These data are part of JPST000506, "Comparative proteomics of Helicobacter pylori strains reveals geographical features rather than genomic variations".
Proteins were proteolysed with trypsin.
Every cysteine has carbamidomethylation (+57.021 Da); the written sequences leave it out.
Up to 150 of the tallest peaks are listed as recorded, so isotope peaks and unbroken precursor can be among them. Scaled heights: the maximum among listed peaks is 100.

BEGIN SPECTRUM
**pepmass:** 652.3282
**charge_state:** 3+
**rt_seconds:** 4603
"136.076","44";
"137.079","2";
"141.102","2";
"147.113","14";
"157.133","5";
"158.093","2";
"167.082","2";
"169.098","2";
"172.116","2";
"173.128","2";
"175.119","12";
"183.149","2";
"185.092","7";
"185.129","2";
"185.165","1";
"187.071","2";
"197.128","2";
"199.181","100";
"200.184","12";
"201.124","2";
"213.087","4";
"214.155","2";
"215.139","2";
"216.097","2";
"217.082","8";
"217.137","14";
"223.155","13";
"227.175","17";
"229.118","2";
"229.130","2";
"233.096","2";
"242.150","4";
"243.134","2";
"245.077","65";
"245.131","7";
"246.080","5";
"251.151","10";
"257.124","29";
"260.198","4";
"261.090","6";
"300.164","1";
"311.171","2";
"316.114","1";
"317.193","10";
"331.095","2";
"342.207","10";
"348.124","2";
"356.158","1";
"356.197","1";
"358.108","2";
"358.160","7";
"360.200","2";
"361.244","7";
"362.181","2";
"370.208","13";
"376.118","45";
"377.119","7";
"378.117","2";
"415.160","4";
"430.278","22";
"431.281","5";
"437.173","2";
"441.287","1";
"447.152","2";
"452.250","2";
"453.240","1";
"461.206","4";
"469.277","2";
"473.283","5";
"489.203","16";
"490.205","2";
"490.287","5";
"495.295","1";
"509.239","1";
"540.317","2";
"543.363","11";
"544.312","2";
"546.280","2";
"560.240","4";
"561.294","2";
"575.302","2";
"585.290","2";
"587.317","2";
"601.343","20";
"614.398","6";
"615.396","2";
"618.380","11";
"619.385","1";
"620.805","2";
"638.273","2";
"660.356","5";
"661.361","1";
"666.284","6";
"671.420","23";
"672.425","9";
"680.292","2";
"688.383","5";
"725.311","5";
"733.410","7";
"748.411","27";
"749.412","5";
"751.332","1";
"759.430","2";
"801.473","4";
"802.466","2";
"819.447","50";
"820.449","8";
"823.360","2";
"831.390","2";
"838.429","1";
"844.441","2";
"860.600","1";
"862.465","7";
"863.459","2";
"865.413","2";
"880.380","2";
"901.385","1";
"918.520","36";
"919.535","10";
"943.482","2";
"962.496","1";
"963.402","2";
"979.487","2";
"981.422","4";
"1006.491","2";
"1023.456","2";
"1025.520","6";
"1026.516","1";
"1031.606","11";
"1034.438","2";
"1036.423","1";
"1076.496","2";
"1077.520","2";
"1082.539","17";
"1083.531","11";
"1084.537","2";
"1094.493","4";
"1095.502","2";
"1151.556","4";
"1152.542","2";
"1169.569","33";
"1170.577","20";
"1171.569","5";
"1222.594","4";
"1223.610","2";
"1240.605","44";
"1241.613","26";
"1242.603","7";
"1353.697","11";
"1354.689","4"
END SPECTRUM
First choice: LIDEMIASGYEDKETLK
Probability correct: 99%
Mods: none
Calculated mass: 1953.9605 Da
Mass error: +1.2 ppm
Cleavages seen: 13 of 16
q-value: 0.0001
From protein: Aconitate hydratase B (acnB, P56418)
Protein positions: 617-633
Annotated peaks: immonium Y = 136.08, immonium Y 13C = 137.08, y1 = 147.11, a2 = 199.18, a2 13C = 200.18, internal ASG = 216.10, b2 = 227.18, y2 = 260.20, b3 = 342.21, internal DEM-H2O = 358.11, internal IDE = 358.16, y3 = 361.24, internal DEM = 376.12, internal DEM 13C = 377.12, b4-H2O = 453.24, internal IDEM = 489.20, internal IDEM 13C = 490.21, y4 = 490.29, y10²⁺ = 585.29, y5 = 618.38, y5 13C = 619.39, y11²⁺ = 620.81, y6 = 733.41, y7-H2O = 844.44, y8 = 1025.52, y8 13C = 1026.52, y9 = 1082.54, y10-H2O = 1151.56, y10-NH3 = 1152.54, y10 = 1169.57, y10 13C = 1170.58, y11-H2O = 1222.59, y11 = 1240.61, y11 13C = 1241.61, y12 = 1353.70, y12 13C = 1354.69